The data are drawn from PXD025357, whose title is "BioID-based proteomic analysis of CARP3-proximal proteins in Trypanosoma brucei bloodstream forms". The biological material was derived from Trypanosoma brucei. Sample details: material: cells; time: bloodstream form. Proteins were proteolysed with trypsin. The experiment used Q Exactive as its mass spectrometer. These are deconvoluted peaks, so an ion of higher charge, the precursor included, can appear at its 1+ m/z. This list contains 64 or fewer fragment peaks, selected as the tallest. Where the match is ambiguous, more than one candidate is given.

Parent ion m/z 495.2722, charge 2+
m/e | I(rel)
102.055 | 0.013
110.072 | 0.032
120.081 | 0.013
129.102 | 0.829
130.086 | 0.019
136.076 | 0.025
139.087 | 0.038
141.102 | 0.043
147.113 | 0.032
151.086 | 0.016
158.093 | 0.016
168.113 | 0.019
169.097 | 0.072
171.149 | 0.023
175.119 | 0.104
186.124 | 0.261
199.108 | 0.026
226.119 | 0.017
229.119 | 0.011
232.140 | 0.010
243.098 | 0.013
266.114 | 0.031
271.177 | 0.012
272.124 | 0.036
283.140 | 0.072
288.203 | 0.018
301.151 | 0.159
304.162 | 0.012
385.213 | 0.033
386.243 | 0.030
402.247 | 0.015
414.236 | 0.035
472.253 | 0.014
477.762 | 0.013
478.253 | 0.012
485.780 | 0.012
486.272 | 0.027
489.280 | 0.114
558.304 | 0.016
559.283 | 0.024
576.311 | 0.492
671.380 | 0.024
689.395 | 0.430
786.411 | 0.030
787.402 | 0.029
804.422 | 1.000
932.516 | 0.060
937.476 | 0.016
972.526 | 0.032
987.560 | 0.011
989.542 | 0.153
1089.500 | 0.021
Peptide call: GKDLSSNLR
Probability correct: 0.99
Precursor mass error: -0.3 ppm
Intensity explained: 71%
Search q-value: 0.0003
Order not shown by the fragments: none
Annotated peaks: y1-NH3 (158.093); b2-H2O (168.113); b2-NH3 (169.097); y1 (175.119); b2 (186.124); b4-NH3^2 (199.108); internal DL (229.119); y2-NH3 (271.177); b3-H2O (283.140); y2 (288.203); b3 (301.151); a4 (386.243); y3 (402.247); b4 (414.236); y4-NH3 (472.253); parent-H2O^2 (486.272); y4 (489.280); y5-H2O (558.304); y5-NH3 (559.283); y5 (576.311); y6-H2O (671.380); y6 (689.395); y7-H2O (786.411); y7-NH3 (787.402); y7 (804.422); y8 (932.516); parent (989.542)